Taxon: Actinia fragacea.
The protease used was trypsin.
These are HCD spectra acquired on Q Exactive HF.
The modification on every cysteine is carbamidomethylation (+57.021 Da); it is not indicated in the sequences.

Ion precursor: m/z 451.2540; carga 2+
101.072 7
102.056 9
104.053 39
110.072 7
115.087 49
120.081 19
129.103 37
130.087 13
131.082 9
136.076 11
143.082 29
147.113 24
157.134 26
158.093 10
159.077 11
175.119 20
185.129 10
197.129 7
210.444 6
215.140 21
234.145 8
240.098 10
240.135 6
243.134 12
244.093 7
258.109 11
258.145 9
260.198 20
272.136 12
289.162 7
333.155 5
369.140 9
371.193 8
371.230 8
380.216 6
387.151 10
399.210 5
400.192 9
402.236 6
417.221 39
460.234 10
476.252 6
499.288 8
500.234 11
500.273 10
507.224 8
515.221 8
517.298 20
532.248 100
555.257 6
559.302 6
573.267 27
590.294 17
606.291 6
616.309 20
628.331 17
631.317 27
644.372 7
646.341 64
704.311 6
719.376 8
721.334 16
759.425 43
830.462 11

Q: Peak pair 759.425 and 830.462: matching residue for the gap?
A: The difference is 71.037, which corresponds to alanine (A), residue mass 71.037.

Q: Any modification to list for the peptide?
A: No, there is none to report.

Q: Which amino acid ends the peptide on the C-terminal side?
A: Lysine (K).

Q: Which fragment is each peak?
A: immonium Q 101.072, immonium E 102.056, a2 115.087, y1-H2O 129.103, y1-NH3 130.087, b2 143.082, y1 147.113, y2 260.198, EQE-H2O internal 369.140, IEQ internal 371.193, y3-H2O 371.230, y6^2 380.216, EQE internal 387.151, y4-H2O 499.288, IEQE internal 500.234, y4-NH3 500.273, y4 517.298, y5-H2O 628.331, y5 646.341, y6 759.425, y7 830.462

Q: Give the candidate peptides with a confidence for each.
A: AAIEQELK - 0.99

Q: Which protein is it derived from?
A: Major antigen-like (LOC116302483, A0A6P8IMP2, Actinia tenebrosa), residues 2149 to 2156.

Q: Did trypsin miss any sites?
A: No missed cleavages.

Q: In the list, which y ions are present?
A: y1, y2, y4, y5, y6 and y7.